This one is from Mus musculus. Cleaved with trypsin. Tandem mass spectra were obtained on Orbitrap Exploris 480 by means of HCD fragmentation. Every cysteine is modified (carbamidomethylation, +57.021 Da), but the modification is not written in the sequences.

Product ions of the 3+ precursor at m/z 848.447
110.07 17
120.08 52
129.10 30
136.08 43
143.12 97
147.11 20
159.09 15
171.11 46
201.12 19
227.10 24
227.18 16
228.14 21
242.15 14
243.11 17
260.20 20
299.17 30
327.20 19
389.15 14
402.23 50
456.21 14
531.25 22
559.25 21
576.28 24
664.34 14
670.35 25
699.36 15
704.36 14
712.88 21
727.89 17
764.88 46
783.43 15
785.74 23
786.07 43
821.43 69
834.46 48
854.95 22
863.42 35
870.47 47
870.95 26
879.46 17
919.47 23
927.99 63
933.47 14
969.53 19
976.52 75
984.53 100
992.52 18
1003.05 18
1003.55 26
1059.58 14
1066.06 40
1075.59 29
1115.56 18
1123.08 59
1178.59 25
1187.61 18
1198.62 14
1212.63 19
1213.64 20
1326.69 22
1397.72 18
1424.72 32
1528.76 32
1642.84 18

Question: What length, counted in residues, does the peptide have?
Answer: Length: 22 residues.

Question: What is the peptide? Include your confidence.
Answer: GLQNYLNVIMANHVLSNCELLK, almost certain

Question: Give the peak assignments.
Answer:
147.11	y1
260.20	y2
863.42	y7
976.52	y8
1075.59	y9
1212.63	y10
1326.69	y11
1397.72	y12
699.36	y12^2
1528.76	y13
764.88	y13^2
821.43	y14^2
870.95	y15^2
927.99	y16^2
984.53	y17^2
1066.06	y18^2
1123.08	y19^2
171.11	b2
299.17	b3
576.28	b5
129.10	y1-H2O
919.47	y16-NH3^2
1178.59	y20-NH3^2
559.25	b5-NH3
143.12	a2
201.12	int(LS)
227.18	int(LL)
228.14	int(LN)
242.15	int(LQ)
243.11	int(QN)
327.20	int(LNV)
110.07	imm(H)
136.08	imm(Y)
1213.64	y10 M+1

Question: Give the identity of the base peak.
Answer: The peak at m/z 984.53 is y17^2: the last 17 residues (LNVIMANHVLSNCELLK), charge 2+.

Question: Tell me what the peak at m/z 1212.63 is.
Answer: The peak at m/z 1212.63 is assigned to y10, which represents the last 10 residues (HVLSNCELLK), charge 1+.

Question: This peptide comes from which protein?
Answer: PX domain-containing protein kinase-like protein (Pxk, Q8BX57), residues 95 to 116.

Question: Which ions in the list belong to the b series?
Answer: b2, b3 and b5.